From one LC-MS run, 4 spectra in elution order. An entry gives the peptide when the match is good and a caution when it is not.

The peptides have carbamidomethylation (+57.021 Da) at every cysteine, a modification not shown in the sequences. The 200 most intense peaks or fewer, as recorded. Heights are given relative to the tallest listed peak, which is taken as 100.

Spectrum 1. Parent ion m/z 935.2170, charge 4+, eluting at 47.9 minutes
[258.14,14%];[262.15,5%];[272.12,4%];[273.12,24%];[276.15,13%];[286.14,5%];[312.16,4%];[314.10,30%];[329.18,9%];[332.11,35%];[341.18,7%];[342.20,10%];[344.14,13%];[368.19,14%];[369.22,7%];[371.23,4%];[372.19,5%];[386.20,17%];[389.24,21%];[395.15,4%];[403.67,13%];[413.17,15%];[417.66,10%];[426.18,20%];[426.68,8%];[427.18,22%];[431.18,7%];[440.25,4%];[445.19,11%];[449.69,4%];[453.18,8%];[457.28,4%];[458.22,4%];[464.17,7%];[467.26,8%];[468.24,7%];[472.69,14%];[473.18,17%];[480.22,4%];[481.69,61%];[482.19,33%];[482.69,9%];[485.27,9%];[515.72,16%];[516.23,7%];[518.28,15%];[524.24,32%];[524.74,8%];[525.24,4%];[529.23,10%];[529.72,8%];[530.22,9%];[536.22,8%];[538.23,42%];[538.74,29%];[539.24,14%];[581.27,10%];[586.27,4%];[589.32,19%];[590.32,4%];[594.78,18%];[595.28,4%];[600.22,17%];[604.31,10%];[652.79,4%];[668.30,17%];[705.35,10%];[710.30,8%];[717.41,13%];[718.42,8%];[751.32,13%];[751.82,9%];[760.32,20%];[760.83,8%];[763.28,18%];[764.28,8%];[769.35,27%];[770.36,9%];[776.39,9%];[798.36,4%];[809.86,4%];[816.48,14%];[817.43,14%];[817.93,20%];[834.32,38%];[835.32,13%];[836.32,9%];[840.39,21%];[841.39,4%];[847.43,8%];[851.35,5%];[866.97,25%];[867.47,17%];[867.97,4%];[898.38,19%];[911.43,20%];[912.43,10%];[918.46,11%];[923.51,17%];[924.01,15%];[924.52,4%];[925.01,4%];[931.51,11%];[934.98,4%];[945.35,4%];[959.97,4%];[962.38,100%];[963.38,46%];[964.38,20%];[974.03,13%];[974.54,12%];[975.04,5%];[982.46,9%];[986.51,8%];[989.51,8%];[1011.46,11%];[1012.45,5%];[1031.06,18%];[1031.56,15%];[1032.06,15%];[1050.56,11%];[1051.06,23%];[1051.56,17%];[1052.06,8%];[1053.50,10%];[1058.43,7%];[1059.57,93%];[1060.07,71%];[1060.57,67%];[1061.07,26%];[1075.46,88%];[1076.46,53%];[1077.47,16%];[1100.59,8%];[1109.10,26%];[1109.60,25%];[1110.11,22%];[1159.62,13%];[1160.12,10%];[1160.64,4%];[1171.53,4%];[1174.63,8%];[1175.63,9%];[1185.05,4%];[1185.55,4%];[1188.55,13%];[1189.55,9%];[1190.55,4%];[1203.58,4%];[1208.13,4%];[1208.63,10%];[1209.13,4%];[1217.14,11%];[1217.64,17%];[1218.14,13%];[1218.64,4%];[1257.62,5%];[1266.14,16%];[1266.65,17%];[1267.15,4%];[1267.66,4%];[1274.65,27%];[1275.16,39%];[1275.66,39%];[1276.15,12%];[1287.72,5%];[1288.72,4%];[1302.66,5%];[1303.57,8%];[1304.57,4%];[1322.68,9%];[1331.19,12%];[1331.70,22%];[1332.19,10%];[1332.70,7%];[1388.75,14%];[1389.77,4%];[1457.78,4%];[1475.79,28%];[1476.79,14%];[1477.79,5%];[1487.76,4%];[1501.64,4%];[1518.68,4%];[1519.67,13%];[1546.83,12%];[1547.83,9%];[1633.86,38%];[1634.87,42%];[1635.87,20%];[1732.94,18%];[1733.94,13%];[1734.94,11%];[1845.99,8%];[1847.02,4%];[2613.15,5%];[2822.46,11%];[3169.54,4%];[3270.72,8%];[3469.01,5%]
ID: SNNHM(+15.99)YAQIIDDTVGNTLVSASTLDKDVKAELEK at M+2
Chance of being right: 99%
Alternatives: none close
Peak identities: y(2) (276.15), y(3) (389.24), y(4) (518.28), y(5) (589.32), y(6) (717.41), y(7) (816.48), y(8) (931.51), y(10) (1174.63), y(11) (1287.72), y(12) (1388.75), y(13) (1475.79), y(14) (1546.83), y(15) (1633.86), y(15)^2+ (817.43), y(16) (1732.94), y(16)^2+ (866.97), y(17)^2+ (923.51), y(18)^2+ (974.03), y(19)^2+ (1031.06), y(20)^2+ (1059.57), y(21)^2+ (1109.10), y(22)^2+ (1159.62), y(23)^2+ (1217.14), y(24)^2+ (1274.65), y(25)^2+ (1331.19), b(4) (453.18), b(5) (600.22), b(6) (763.28), b(7) (834.32), b(7)^2+ (417.66), b(8) (962.38), b(8)^2+ (481.69), b(9) (1075.46), b(9)^2+ (538.23), b(10) (1188.55), b(10)^2+ (594.78), b(11) (1303.57), b(13)^2+ (760.32), b(14)^2+ (809.86), y(2)-H2O (258.14), y(3)-H2O (371.23), y(13)-H2O (1457.78), y(20)-H2O^2+ (1050.56), y(20)-NH3^2+ (1051.06), y(21)-NH3^2+ (1100.59), y(23)-H2O^2+ (1208.13), y(23)-NH3^2+ (1208.63), y(24)-NH3^2+ (1266.14), y(25)-NH3^2+ (1322.68), b(5)-CH4SO (536.22), b(8)-CH4SO (898.38), b(8)-NH3 (945.35), b(8)-H2O^2+ (472.69), b(8)-NH3^2+ (473.18), b(9)-CH4SO (1011.46), b(9)-NH3 (1058.43), b(9)-H2O^2+ (529.23), b(9)-NH3^2+ (529.72), b(10)-NH3 (1171.53), b(10)-NH3^2+ (586.27), b(13)-H2O (1501.64), b(13)-H2O^2+ (751.32), internal GNT (273.12), internal DDT-H2O (314.10), internal NTL (329.18), internal DDT (332.11), internal IID (342.20), internal IDD (344.14), internal TVGN (372.19), internal GNTL (386.20), internal DDTV (431.18), internal IDDT (445.19), internal DKDV (458.22), b(8)^2+ iso1 (482.19), b(8)^2+ iso2 (482.69), b(9)-NH3^2+ iso1 (530.22), b(9)^2+ iso1 (538.74), b(9)^2+ iso2 (539.24), y(5) iso1 (590.32), b(10)^2+ iso1 (595.28), y(6) iso1 (718.42), b(13)-H2O^2+ iso1 (751.82), b(13)^2+ iso1 (760.83), b(6) iso1 (764.28), y(15)^2+ iso1 (817.93), b(7) iso1 (835.32), b(7) iso2 (836.32), y(16)^2+ iso1 (867.47), y(16)^2+ iso2 (867.97), y(17)^2+ iso1 (924.01), y(17)^2+ iso2 (924.52), y(17)^2+ iso3 (925.01), b(8) iso1 (963.38), b(8) iso2 (964.38), y(18)^2+ iso1 (974.54), y(18)^2+ iso2 (975.04), y(19)^2+ iso1 (1031.56), y(19)^2+ iso2 (1032.06), y(20)-NH3^2+ iso1 (1051.56), y(20)-NH3^2+ iso2 (1052.06), y(20)^2+ iso1 (1060.07), y(20)^2+ iso2 (1060.57), y(20)^2+ iso3 (1061.07), b(9) iso1 (1076.46), b(9) iso2 (1077.47), y(21)^2+ iso1 (1109.60), y(21)^2+ iso2 (1110.11), y(22)^2+ iso1 (1160.12), y(22)^2+ iso2 (1160.64), y(10) iso1 (1175.63), b(10) iso1 (1189.55), b(10) iso2 (1190.55), y(23)-NH3^2+ iso1 (1209.13), y(23)^2+ iso1 (1217.64), y(23)^2+ iso2 (1218.14), y(23)^2+ iso3 (1218.64), y(24)-NH3^2+ iso1 (1266.65), y(24)-NH3^2+ iso2 (1267.15), y(24)-NH3^2+ iso3 (1267.66), y(24)^2+ iso1 (1275.16), y(24)^2+ iso2 (1275.66), y(24)^2+ iso3 (1276.15), y(11) iso1 (1288.72), b(11) iso1 (1304.57), y(25)^2+ iso1 (1331.70), y(12) iso1 (1389.77), y(13) iso1 (1476.79), y(13) iso2 (1477.79), y(14) iso1 (1547.83), y(15) iso1 (1634.87), y(15) iso2 (1635.87), y(16) iso1 (1733.94), y(16) iso2 (1734.94)

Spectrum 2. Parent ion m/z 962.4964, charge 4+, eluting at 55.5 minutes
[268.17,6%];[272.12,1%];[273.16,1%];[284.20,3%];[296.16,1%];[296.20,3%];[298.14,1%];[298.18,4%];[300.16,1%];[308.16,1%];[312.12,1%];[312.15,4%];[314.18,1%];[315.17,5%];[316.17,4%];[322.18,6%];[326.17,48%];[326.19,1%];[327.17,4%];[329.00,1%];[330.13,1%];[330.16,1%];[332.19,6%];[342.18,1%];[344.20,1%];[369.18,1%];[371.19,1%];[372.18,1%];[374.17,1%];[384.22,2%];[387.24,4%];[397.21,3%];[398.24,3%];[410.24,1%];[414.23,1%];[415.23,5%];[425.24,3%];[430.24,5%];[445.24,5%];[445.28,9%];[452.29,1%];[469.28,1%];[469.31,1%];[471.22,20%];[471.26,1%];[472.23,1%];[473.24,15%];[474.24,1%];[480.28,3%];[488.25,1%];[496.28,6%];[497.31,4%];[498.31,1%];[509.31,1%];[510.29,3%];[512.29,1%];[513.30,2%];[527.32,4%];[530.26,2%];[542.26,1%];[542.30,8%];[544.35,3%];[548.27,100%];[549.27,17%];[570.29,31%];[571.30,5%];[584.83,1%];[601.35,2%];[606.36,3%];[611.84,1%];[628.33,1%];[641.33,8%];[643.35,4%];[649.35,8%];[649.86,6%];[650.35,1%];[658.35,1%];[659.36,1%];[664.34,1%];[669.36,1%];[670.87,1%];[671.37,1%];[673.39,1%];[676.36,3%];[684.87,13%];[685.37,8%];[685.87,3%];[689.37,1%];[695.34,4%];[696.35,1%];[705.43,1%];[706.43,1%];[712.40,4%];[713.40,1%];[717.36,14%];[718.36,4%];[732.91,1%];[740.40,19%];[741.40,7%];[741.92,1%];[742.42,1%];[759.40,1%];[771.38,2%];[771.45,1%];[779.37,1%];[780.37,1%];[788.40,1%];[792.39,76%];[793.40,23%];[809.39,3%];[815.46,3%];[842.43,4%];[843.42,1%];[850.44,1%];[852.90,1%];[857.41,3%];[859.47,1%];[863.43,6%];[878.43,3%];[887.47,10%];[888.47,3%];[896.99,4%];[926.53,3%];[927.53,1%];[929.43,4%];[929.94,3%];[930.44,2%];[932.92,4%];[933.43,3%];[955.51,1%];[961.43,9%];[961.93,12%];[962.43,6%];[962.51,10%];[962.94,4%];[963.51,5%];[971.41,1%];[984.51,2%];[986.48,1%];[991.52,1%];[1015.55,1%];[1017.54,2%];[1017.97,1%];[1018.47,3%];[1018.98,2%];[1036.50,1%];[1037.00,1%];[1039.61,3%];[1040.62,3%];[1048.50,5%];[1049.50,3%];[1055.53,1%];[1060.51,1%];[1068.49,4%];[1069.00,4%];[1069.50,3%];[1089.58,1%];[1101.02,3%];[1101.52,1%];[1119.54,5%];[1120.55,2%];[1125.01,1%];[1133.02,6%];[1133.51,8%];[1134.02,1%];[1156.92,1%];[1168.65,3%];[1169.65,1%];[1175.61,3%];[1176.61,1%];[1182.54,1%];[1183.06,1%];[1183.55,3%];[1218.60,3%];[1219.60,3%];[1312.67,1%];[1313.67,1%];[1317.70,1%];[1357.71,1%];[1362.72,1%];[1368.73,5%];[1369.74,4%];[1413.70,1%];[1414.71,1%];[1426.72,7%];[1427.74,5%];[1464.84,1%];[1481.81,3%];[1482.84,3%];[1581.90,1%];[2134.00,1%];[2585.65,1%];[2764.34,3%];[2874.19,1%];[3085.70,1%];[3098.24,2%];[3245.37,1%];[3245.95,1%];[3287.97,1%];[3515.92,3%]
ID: LSLNVKN(+0.98)GVIEEALVETIGCSGM(+15.99)THSAAMAAEVLQGK at M+2
Chance of being right: 90%
Alternatives: none close
Peak identities: y(3) (332.19), y(4) (445.28), y(5) (544.35), y(6) (673.39), y(8) (815.46), y(10) (1017.54), y(12) (1175.61), y(13) (1312.67), y(14) (1413.70), y(16)^2+ (809.39), y(17)^2+ (852.90), y(18)^2+ (932.92), y(20)^2+ (1017.97), y(21)^2+ (1068.49), y(22)^2+ (1133.02), y(23)^2+ (1182.54), b(5) (527.32), b(8)^2+ (414.23), b(9) (926.53), b(10) (1039.61), b(11) (1168.65), b(11)^2+ (584.83), b(12)^2+ (649.35), b(13) (1368.73), b(13)^2+ (684.87), b(14) (1481.81), y(3)-H2O (314.18), y(3)-NH3 (315.17), y(21)-CH4SO^2+ (1036.50), y(22)-CH4SO^2+ (1101.02), b(3)-H2O (296.20), b(4)-H2O (410.24), b(5)-H2O (509.31), b(5)-NH3 (510.29), b(13)-NH3^2+ (676.36), b(14)-NH3^2+ (732.91), b(17)-H2O^2+ (896.99), b(12)^2+ iso1 (649.86), b(12)^2+ iso2 (650.35), b(13)^2+ iso1 (685.37), b(13)^2+ iso2 (685.87), b(9) iso1 (927.53), y(18)^2+ iso1 (933.43), y(20)^2+ iso1 (1018.47), y(20)^2+ iso2 (1018.98), y(21)-CH4SO^2+ iso1 (1037.00), b(10) iso1 (1040.62), y(21)^2+ iso1 (1069.00), y(21)^2+ iso2 (1069.50), y(22)-CH4SO^2+ iso1 (1101.52), y(22)^2+ iso1 (1133.51), y(22)^2+ iso2 (1134.02), b(11) iso1 (1169.65), y(12) iso1 (1176.61), y(13) iso1 (1313.67), b(13) iso1 (1369.74), y(14) iso1 (1414.71)

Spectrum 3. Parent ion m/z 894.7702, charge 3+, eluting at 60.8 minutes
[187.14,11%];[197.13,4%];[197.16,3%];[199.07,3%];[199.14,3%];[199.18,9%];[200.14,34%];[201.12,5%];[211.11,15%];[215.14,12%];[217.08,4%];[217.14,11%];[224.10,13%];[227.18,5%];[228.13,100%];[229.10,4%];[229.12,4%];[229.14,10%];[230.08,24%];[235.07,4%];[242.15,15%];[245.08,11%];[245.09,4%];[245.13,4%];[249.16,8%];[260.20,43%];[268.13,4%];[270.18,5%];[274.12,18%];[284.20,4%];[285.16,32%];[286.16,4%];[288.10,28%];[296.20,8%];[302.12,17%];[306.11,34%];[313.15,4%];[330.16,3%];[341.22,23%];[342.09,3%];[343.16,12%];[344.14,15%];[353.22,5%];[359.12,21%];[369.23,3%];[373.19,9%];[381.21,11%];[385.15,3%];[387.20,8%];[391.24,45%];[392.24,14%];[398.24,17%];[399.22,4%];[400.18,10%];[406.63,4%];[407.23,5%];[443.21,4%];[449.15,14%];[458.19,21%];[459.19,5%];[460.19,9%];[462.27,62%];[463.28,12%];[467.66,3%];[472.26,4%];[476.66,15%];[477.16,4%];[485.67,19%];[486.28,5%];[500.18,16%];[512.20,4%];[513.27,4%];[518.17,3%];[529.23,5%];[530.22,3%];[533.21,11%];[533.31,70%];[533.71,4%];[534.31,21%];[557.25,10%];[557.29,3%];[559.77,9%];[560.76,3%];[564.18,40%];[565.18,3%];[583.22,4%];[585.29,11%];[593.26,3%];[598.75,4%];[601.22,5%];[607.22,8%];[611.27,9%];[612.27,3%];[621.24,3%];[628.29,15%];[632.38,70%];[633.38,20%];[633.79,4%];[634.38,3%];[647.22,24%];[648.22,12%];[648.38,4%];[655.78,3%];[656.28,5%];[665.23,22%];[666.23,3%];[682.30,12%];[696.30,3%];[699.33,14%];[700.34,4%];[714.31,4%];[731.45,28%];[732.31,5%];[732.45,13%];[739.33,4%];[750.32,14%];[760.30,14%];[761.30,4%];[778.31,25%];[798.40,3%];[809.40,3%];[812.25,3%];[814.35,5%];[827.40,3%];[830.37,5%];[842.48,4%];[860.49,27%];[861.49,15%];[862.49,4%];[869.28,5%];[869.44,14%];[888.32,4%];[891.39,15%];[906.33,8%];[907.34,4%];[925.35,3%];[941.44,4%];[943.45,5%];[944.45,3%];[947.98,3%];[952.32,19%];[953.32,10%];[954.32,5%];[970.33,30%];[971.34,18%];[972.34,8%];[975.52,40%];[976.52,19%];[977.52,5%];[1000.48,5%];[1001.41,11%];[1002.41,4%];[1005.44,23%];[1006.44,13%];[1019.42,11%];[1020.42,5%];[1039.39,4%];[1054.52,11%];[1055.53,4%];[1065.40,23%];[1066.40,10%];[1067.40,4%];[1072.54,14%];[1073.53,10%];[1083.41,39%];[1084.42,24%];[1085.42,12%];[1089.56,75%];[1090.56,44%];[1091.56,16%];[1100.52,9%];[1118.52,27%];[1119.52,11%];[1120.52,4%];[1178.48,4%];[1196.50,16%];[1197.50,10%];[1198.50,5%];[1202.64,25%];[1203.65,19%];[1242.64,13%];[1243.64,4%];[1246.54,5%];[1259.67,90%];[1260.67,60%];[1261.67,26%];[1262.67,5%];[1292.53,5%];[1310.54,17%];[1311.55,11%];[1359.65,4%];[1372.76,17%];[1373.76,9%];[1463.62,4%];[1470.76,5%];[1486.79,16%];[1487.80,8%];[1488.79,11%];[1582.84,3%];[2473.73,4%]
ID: ASM(+15.99)PGMM(+31.99)DTILNLGLNDEVVAAMIK
Chance of being right: 60%
Alternatives: ASM(+15.99)PGM(+31.99)MDTILNLGLNDEVVAAMIK (prob. 30%)
Peak identities under the best match: y(2) (260.20), y(3) (391.24), y(4) (462.27), y(5) (533.31), y(6) (632.38), y(7) (731.45), y(8) (860.49), y(9) (975.52), y(10) (1089.56), y(11) (1202.64), y(12) (1259.67), y(13) (1372.76), y(14) (1486.79), b(3) (306.11), b(5) (460.19), b(8) (869.28), b(9) (970.33), b(10) (1083.41), b(11) (1196.50), b(12) (1310.54), y(8)-H2O (842.48), y(10)-NH3 (1072.54), y(12)-NH3 (1242.64), b(3)-H2O (288.10), b(4)-H2O (385.15), b(9)-CH4SO (906.33), b(9)-H2O (952.32), b(10)-CH4SO (1019.42), b(10)-H2O (1065.40), b(11)-H2O (1178.48), b(12)-CH4SO (1246.54), b(12)-H2O (1292.53), b(14)-NH3 (1463.62), internal TI-CO (187.14), internal TI-H2O (197.13), internal DT-H2O (199.07), internal VV (199.14), internal IL-CO (199.18), internal LN-CO (200.14), internal EV-CO (201.12), internal EV-H2O (211.11), internal TI (215.14), internal DT (217.08), internal MI-CO (217.14), internal IL (227.18), internal LN (228.13), internal EV (229.12), internal ND (230.08), internal SM(+15.99) (235.07), internal VAA (242.15), internal DE (245.08), internal M(+15.99)P (245.09), internal MI (245.13), internal VVA (270.18), internal AAM (274.12), internal LGL (284.20), internal NLG (285.16), internal M(+15.99)PG (302.12), internal DTI (330.16), internal ILN (341.22), internal LND (343.16), internal DEV (344.14), internal NDE (359.12), internal VAAM (373.19), internal AAMI (387.20), internal LNLG (398.24), internal EVVA (399.22), internal GLND (400.18), internal DEVV (443.21), internal PGMM(+31.99) (449.15), internal NDEV (458.19), internal PGMM(+31.99)D (564.18), internal PGMM(+31.99)DT (665.23), internal LN iso1 (229.14), internal NLG iso1 (286.16), y(3) iso1 (392.24), internal NDEV iso1 (459.19), y(4) iso1 (463.28), y(5) iso1 (534.31), internal PGMM(+31.99)D iso1 (565.18), y(6) iso1 (633.38), y(6) iso2 (634.38), internal PGMM(+31.99)DT iso1 (666.23), y(7) iso1 (732.45), y(8) iso1 (861.49), y(8) iso2 (862.49), b(9)-CH4SO iso1 (907.34), b(9)-H2O iso1 (953.32), b(9)-H2O iso2 (954.32), b(9) iso1 (971.34), b(9) iso2 (972.34), y(9) iso1 (976.52), y(9) iso2 (977.52), b(10)-CH4SO iso1 (1020.42), b(10)-H2O iso1 (1066.40), y(10)-NH3 iso1 (1073.53), b(10) iso1 (1084.42), b(10) iso2 (1085.42), y(10) iso1 (1090.56), y(10) iso2 (1091.56), b(11) iso1 (1197.50), b(11) iso2 (1198.50), y(11) iso1 (1203.65), y(12)-NH3 iso1 (1243.64), y(12) iso1 (1260.67), y(12) iso2 (1261.67), y(12) iso3 (1262.67), b(12) iso1 (1311.55), y(13) iso1 (1373.76), y(14) iso1 (1487.80), y(14) iso2 (1488.79)

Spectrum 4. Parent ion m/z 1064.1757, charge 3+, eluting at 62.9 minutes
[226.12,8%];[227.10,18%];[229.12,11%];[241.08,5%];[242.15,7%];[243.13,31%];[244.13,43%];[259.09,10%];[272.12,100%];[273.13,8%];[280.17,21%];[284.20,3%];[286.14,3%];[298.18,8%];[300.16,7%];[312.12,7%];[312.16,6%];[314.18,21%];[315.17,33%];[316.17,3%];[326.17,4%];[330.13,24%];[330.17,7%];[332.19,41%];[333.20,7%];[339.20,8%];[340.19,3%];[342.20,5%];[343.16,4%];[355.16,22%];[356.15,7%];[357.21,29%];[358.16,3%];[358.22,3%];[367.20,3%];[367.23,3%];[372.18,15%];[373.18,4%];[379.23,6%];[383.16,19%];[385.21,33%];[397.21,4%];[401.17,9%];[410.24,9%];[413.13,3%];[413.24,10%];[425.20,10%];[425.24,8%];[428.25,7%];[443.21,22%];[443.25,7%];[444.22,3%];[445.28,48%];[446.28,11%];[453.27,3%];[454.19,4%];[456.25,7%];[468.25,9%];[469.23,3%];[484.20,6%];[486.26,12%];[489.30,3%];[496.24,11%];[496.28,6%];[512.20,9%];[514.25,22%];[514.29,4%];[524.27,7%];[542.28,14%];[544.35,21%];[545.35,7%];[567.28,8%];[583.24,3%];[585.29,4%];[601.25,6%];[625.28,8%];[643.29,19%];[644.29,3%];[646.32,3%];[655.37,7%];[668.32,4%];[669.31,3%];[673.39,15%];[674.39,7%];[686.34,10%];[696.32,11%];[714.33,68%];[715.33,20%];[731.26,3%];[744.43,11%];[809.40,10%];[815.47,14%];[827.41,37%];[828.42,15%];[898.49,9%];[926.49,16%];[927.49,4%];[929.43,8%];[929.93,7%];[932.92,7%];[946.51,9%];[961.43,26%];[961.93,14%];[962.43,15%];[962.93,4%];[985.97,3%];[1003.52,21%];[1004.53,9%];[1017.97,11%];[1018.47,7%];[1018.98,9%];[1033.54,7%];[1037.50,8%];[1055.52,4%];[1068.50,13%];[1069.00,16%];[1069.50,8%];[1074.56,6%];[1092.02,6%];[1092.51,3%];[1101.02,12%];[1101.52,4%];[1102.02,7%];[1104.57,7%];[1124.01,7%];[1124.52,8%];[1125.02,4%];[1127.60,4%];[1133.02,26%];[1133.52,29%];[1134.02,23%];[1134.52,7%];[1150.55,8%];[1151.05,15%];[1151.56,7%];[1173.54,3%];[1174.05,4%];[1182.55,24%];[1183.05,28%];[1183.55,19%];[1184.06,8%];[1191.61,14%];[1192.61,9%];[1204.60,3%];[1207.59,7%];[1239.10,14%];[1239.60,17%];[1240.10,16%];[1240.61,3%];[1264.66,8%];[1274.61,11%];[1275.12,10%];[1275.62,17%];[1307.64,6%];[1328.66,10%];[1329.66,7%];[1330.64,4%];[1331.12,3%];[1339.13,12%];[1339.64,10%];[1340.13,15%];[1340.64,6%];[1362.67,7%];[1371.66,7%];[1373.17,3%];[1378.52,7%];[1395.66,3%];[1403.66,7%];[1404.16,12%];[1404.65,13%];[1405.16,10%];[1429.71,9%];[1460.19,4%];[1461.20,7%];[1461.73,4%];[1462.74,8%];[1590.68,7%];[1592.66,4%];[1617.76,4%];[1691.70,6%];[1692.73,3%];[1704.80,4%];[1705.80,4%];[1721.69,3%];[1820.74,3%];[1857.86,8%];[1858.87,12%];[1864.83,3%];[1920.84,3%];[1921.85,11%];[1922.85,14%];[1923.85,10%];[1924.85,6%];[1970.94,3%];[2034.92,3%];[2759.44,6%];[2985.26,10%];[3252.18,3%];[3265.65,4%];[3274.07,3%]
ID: N(+0.98)GVIEEALVETIGCSGMTHSAAM(+15.99)AAEVLQGK
Chance of being right: 98%
Alternatives: none close
Peak identities: y(3) (332.19), y(4) (445.28), y(5) (544.35), y(6) (673.39), y(7) (744.43), y(8) (815.47), y(10) (1033.54), y(11) (1104.57), y(12) (1191.61), y(13) (1328.66), y(14) (1429.71), y(16) (1617.76), y(17) (1704.80), y(18) (1864.83), y(18)^2+ (932.92), y(19) (1921.85), y(19)^2+ (961.43), y(20) (2034.92), y(20)^2+ (1017.97), y(21)^2+ (1068.50), y(22)^2+ (1133.02), y(23)^2+ (1182.55), y(24)^2+ (1239.10), y(25)^2+ (1274.61), y(26)^2+ (1339.13), y(27)^2+ (1403.66), y(28)^2+ (1460.19), b(3) (272.12), b(4) (385.21), b(5) (514.25), b(6) (643.29), b(7) (714.33), b(8) (827.41), b(9) (926.49), b(10) (1055.52), y(3)-H2O (314.18), y(3)-NH3 (315.17), y(4)-NH3 (428.25), y(12)-CH4SO (1127.60), y(13)-CH4SO (1264.66), y(19)-CH4SO (1857.86), y(19)-CH4SO^2+ (929.43), y(20)-CH4SO (1970.94), y(20)-CH4SO^2+ (985.97), y(22)-CH4SO^2+ (1101.02), y(22)-H2O^2+ (1124.01), y(23)-CH4SO^2+ (1150.55), y(23)-H2O^2+ (1173.54), y(27)-CH4SO^2+ (1371.66), b(4)-H2O (367.20), b(5)-H2O (496.24), b(6)-H2O (625.28), b(7)-H2O (696.32), a(3) (244.13), a(4) (357.21), a(5) (486.26), a(7) (686.34), a(9) (898.49), internal VE (229.12), internal EE-H2O (241.08), internal LQ (242.15), internal IE (243.13), internal EE (259.09), internal ALV (284.20), internal AEV (300.16), internal EEA-H2O (312.12), internal VET-H2O (312.16), internal EEA (330.13), internal VET (330.17), internal VIE (342.20), internal IEE (372.18), internal EALV (413.24), internal IEEA (443.21), internal LVET (443.25), b(3) iso1 (273.13), y(3)-NH3 iso1 (316.17), y(3) iso1 (333.20), a(4) iso1 (358.22), internal IEEA iso1 (444.22), y(4) iso1 (446.28), y(5) iso1 (545.35), b(6) iso1 (644.29), y(6) iso1 (674.39), b(7) iso1 (715.33), b(8) iso1 (828.42), b(9) iso1 (927.49), y(19)-CH4SO^2+ iso1 (929.93), y(19)^2+ iso1 (961.93), y(19)^2+ iso2 (962.43), y(19)^2+ iso3 (962.93), y(20)^2+ iso1 (1018.47), y(20)^2+ iso2 (1018.98), y(21)^2+ iso1 (1069.00), y(21)^2+ iso2 (1069.50), y(22)-CH4SO^2+ iso1 (1101.52), y(22)-CH4SO^2+ iso2 (1102.02), y(22)-H2O^2+ iso1 (1124.52), y(22)-H2O^2+ iso2 (1125.02), y(22)^2+ iso1 (1133.52), y(22)^2+ iso2 (1134.02), y(22)^2+ iso3 (1134.52), y(23)-CH4SO^2+ iso1 (1151.05), y(23)-CH4SO^2+ iso2 (1151.56), y(23)-H2O^2+ iso1 (1174.05), y(23)^2+ iso1 (1183.05), y(23)^2+ iso2 (1183.55), y(23)^2+ iso3 (1184.06), y(12) iso1 (1192.61), y(24)^2+ iso1 (1239.60), y(24)^2+ iso2 (1240.10), y(24)^2+ iso3 (1240.61), y(25)^2+ iso1 (1275.12), y(25)^2+ iso2 (1275.62), y(13) iso1 (1329.66), y(26)^2+ iso1 (1339.64), y(26)^2+ iso2 (1340.13), y(26)^2+ iso3 (1340.64), y(27)^2+ iso1 (1404.16), y(27)^2+ iso2 (1404.65), y(27)^2+ iso3 (1405.16), y(17) iso1 (1705.80), y(19)-CH4SO iso1 (1858.87), y(19) iso1 (1922.85), y(19) iso2 (1923.85), y(19) iso3 (1924.85)

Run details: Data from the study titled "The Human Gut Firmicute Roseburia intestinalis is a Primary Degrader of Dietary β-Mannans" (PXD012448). Species sampled: Roseburia intestinalis L1-82. The study asks how the gut Firmicute Roseburia intestinalis degrades dietary β-mannans. Cultures grown on YCFA with glucose or acetylated galactoglucomannan (AcGGM) as sole carbon source were compared by label-free proteomics of gel-fractionated proteins. Sample details: strain: L1-82; genome: PRJNA30005; medium: YCFA with 0.5% acetylated galactoglucomannan; time: mid-exponential phase. Digestion enzyme: trypsin. Fragmentation by HCD; spectra measured on Q Exactive.